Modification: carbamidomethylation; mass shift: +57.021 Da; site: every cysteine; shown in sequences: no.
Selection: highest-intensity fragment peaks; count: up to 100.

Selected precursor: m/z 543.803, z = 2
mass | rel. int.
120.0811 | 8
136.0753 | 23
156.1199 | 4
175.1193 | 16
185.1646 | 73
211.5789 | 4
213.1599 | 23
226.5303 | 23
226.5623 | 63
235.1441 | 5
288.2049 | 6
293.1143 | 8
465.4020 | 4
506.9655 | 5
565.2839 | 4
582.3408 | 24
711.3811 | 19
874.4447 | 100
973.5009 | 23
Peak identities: 175.12 -> y1 +R, 288.20 -> y2 +L, 582.34 -> y4 +FF, 711.38 -> y5 +E, 874.44 -> y6 +Y, 213.16 -> b2 +IV, 185.16 -> a2, 293.11 -> internal YE, 120.08 -> Imm-F, 136.08 -> Imm-Y
Putative IDs:
- IVYEFFLR | very high, 99%
Share of listed intensity explained: 69%
Bond coverage: 5 of 7
Precursor neutral mass: 1085.591 Da
Stretches of unproven order: I1-V2

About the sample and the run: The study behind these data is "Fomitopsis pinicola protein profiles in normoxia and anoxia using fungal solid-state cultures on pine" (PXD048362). Organism of origin: Fomitopsis pinicola. The proteins were cleaved with trypsin. MS used: Orbitrap Exploris 480.